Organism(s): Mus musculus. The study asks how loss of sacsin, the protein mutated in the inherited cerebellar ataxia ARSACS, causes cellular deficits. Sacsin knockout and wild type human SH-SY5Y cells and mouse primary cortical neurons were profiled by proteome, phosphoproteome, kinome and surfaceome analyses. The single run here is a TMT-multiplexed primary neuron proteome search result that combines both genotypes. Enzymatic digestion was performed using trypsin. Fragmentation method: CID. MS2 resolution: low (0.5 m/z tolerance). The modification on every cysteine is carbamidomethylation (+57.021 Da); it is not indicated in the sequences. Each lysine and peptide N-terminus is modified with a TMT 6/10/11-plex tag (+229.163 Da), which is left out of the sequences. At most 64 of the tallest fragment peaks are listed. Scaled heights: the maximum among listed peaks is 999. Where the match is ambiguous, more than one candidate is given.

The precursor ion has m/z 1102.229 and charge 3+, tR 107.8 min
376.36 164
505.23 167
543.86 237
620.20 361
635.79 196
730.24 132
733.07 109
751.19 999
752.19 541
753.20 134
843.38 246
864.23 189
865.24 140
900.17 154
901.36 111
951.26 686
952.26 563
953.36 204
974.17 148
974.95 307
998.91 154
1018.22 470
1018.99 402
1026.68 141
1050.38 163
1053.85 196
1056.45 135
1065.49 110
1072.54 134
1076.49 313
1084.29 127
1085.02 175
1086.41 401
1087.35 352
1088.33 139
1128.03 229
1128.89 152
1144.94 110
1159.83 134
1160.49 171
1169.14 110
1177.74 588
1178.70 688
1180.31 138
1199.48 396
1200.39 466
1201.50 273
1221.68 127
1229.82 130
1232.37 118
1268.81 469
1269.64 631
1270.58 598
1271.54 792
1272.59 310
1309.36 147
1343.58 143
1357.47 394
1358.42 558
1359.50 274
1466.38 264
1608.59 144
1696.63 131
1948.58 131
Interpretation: SVQGELGWIASPLEGGWEEVSIMDEK, confident, 99%
PTMs: only the fixed ones | Calculated monoisotopic mass: 3303.6739 Da | Backbone bonds with an ion: 14 of 25 | From protein: Ephrin type-A receptor 4 (Epha4, Q03137) | Taxon: Mus musculus | Precursor neutral mass: 3303.665 Da | Residues the ladder does not order: S1-E5, G7-W8, P12-E14, G15-W17, E25-K26
Fragment assignments:
751.19	y4
951.26	y6
1177.74	b20++
752.19	y4 iso1
1018.22	y16++
1086.41	b8
1199.48	b9
1357.47	b11
620.20	y3
974.95	y15++
843.38	b6
543.86	b8++
1128.03	b19++
1053.85	y17++
635.79	b10++
864.23	y5
505.23	y2
1050.38	y7
998.91	b17++
1608.59	y12
1343.58	y22-H2O++ or b23++
730.24	b5
1696.63	b14